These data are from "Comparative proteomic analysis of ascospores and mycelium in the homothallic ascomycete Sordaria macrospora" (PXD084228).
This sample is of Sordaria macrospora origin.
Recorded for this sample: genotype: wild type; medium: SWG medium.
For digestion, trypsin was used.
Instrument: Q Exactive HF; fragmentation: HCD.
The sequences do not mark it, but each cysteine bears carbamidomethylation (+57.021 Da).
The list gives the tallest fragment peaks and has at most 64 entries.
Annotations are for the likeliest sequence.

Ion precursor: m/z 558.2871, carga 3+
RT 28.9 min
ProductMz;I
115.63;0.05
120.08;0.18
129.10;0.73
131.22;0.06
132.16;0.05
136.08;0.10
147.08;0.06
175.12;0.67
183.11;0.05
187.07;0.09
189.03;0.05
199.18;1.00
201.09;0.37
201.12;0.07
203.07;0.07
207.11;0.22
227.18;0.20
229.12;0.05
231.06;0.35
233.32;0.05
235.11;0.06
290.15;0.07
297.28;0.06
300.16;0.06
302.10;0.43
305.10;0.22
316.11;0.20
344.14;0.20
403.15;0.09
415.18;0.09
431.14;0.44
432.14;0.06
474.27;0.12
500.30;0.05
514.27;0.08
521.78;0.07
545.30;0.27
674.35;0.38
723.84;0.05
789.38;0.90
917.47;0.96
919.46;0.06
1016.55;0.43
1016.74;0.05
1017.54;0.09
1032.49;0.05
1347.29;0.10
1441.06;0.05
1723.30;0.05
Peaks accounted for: 175.12 y1+ +R; 290.15 y2+ +D; 474.27 y4+ +AL; 545.30 y5+ +A; 674.35 y6+ +E; 789.38 y7+ +D; 917.47 y8+ +K; 1016.55 y9+ +V; 723.84 y13++; 227.18 b2+ +IL; 199.18 a2+; 187.07 DA internal; 201.09 AE internal; 201.12 LD-CO internal; 203.07 DD-CO internal; 229.12 LD internal; 231.06 DD internal; 300.16 AEV internal; 302.10 DDA internal; 316.11 DAE internal; 344.14 LDD internal; 415.18 LDDA internal; 431.14 DDAE internal
Sequence: ILDDAEVKDEAALDR, 0.99
Modifications: none
Calculated mass: 1671.8315 Da
Error: +4.7 ppm
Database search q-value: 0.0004
Protein match: ARP5 protein (SMACR_00961, A0A8S8ZTG8)
Protein positions: 366-380
Protein's organism: Sordaria macrospora